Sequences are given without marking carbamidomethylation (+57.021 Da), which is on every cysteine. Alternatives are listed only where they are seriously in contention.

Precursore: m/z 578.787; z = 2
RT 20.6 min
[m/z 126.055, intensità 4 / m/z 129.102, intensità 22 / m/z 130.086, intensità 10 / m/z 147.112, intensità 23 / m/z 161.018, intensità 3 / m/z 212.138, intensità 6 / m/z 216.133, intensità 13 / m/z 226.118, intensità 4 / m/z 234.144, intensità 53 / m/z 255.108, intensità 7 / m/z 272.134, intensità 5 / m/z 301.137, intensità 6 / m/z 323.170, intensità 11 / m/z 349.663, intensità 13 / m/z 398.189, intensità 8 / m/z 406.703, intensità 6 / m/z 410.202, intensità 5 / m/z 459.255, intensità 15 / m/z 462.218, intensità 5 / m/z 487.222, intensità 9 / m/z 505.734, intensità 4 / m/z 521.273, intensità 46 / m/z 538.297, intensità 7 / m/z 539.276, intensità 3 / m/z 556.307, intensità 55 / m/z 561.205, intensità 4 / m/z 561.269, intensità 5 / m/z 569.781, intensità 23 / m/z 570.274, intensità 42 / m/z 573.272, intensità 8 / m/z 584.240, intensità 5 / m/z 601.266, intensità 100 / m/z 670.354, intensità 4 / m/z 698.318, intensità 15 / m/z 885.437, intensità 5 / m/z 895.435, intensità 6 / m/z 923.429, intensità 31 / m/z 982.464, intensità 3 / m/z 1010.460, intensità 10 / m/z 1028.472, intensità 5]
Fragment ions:
| m/z | ion |
|---|---|
| 147.11 | y1 |
| 234.14 | y2 |
| 459.26 | y4 |
| 556.31 | y5 |
| 670.35 | y6 |
| 885.44 | y8 |
| 521.27 | y9²⁺ |
| 272.13 | b2 |
| 487.22 | b4 |
| 601.27 | b5 |
| 301.14 | b5²⁺ |
| 698.32 | b6 |
| 349.66 | b6²⁺ |
| 398.19 | b7²⁺ |
| 923.43 | b8 |
| 462.22 | b8²⁺ |
| 1010.46 | b9 |
| 505.73 | b9²⁺ |
| 129.10 | y1-H2O |
| 130.09 | y1-NH3 |
| 216.13 | y2-H2O |
| 538.30 | y5-H2O |
| 539.28 | y5-NH3 |
| 255.11 | b2-NH3 |
| 584.24 | b5-NH3 |
| 573.27 | a5 |
| 895.44 | a8 |
| 982.46 | a9 |
| 569.78 | precursor-H2O²⁺ |
| 570.27 | precursor-NH3²⁺ |
| 226.12 | int PQ |
| 323.17 | int PPQ |
| 410.20 | int PPQS |
Top hit: DRSQNPPQSK (prob. 99%)
Modified residues: none; Calculated mass: 1155.5632 Da; Bond coverage: 8 of 9; Stretches of unproven order: S3-Q4

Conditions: Sample source (organism): Homo sapiens. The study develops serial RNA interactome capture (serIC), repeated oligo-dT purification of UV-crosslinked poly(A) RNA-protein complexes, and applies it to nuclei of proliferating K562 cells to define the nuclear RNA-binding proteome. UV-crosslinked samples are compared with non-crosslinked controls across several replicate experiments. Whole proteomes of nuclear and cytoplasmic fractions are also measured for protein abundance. Sample conditions: strain: K562; material: nuclei; treatment: UV crosslinking; dose: 0.4 J/cm2 UVC; extract: serial poly(A) RNA interactome capture; method: nanoLC-MS/MS Q Exactive Plus, data-dependent; fraction: strong anion exchange pH 11. Enzyme used for proteolysis: trypsin. Spectra were acquired by HCD fragmentation.